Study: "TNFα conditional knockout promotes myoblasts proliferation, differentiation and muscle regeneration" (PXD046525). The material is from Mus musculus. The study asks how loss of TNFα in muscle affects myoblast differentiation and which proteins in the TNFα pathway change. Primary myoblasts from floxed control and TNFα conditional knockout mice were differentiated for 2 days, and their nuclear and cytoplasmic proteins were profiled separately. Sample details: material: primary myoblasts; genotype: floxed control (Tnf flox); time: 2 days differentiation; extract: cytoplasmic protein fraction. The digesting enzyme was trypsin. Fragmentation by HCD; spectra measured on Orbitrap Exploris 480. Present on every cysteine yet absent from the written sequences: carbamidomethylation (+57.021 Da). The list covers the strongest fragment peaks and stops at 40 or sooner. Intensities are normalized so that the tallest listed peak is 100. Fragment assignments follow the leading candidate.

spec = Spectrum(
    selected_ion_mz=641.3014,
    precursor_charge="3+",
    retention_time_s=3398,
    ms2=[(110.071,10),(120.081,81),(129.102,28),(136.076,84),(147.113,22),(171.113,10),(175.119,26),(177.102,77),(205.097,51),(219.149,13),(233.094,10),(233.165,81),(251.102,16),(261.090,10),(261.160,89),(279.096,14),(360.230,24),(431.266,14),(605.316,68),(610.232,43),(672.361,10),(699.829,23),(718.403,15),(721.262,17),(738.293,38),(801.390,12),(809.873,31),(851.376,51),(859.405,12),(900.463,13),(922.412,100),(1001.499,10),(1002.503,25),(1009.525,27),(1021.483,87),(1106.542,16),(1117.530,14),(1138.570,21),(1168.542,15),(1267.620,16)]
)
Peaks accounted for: 147.113: y1+ +K, 605.316: y5+, 718.403: y6+ +L, 1009.525: y9+ +SGF, 1138.570: y10+ +E, 1267.620: y11+ +E, 699.829: y12++ +M, 809.873: y14++ +GY, 859.405: y15++ +V, 205.097: b2+ +GF, 129.102: y1-H2O+, 177.102: a2+, 233.094: int. ME-CO, 261.090: int. ME, 110.071: imm(H), 120.081: imm(F), 136.076: imm(Y)
Putative peptide: GFVGYMEESGFLPHSHK
Probability: 0.99
Modifications: none
Molecular formula: C88H124N22O25S
Share of listed intensity explained: 44%
Bonds covered: 9 of 16
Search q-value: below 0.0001
Taxon: Mus musculus
Neutral mass: 1920.882 Da
Order not fixed by the main ion series: G1-F2, G4-Y5, S9-F11, P13-H16
Probable second peptide in the scan: LFVALQGCMDK (2+), giving 261.160: b2+, 360.230: b3+, 431.266: b4+, 610.232: y5+, 738.293: y6+, 851.376: y7+, 922.412: y8+, 1021.483: y9+